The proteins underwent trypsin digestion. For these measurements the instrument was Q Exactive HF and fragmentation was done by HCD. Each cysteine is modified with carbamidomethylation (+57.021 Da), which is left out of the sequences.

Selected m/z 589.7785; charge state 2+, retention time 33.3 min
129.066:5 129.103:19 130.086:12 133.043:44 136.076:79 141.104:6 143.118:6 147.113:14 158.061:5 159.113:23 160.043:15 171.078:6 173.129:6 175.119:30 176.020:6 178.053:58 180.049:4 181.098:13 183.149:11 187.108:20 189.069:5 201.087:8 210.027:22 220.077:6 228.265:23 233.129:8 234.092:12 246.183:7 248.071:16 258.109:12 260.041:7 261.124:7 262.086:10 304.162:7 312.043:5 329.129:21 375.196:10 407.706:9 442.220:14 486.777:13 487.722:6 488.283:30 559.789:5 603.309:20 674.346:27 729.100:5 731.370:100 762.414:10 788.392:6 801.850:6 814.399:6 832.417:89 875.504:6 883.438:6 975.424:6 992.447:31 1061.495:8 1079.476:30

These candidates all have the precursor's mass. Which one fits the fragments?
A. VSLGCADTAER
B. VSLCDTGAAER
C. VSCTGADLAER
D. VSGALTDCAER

Answer: C

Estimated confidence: 99%
What each peak is: y1+ at 175.119, y2+ at 304.162, y3+ at 375.196, y4+ at 488.283, y5+ at 603.309, y6+ at 674.346, y7+ at 731.370, y8+ at 832.417, y9+ at 992.447, y10+ at 1079.476, b2+ at 187.108, y8-H2O+ at 814.399, y8-H2O++ at 407.706, y9-NH3+ at 975.424, y9-H2O++ at 487.722, b3-H2O+ at 329.129, a2+ at 159.113, GA internal at 129.066, AE internal at 201.087, SC-CO internal at 220.077, CT-CO internal at 234.092, SC internal at 248.071, CT internal at 262.086, Imm-C(cam) at 133.043